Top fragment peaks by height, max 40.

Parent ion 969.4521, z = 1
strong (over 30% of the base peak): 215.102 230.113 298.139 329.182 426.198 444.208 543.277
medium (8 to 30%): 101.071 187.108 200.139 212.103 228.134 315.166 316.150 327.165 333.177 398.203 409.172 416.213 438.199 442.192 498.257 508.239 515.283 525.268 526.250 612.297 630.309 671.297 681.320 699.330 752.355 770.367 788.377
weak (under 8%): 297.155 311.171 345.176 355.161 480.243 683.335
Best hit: DVTQVSSAY
Probability correct: 99%
Chemical formula: C41H64N10O17
Calculated monoisotopic mass: 968.4451 Da
Intensity explained: 84%
Bonds covered: 6 of 8
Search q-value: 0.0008
Protein match: Src substrate cortactin (CTTN, Q14247)
Organism: Homo sapiens
Precursor neutral mass: 968.445 Da
Stretches of unproven order: D1-V2, S7-A8
What each peak is:
101.071: imm(Q)
187.108: a2
200.139: QV-CO internal
212.103: TQ-H2O internal
215.102: b2
228.134: QV internal
230.113: TQ internal
297.155: QVS-H2O internal
311.171: VTQ-H2O internal
315.166: QVS internal
316.150: b3
329.182: VTQ internal
345.176: VSSA internal
409.172: y4-H2O
416.213: a4
426.198: b4-H2O
444.208: b4
508.239: y5-H2O
515.283: a5
525.268: b5-H2O
526.250: y5
543.277: b5
612.297: b6-H2O
630.309: b6
699.330: b7-H2O
770.367: b8-H2O
788.377: b8

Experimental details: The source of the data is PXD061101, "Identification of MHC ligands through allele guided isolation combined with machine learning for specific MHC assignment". Origin (species): Homo sapiens. The sample: strain: LP-1; material: cell line MHC class I immunopeptides; extract: 50% acetonitrile C18 elution. Which protease was used? None; the peptides were measured undigested. The instrument in this experiment was Q Exactive; ions were fragmented by HCD.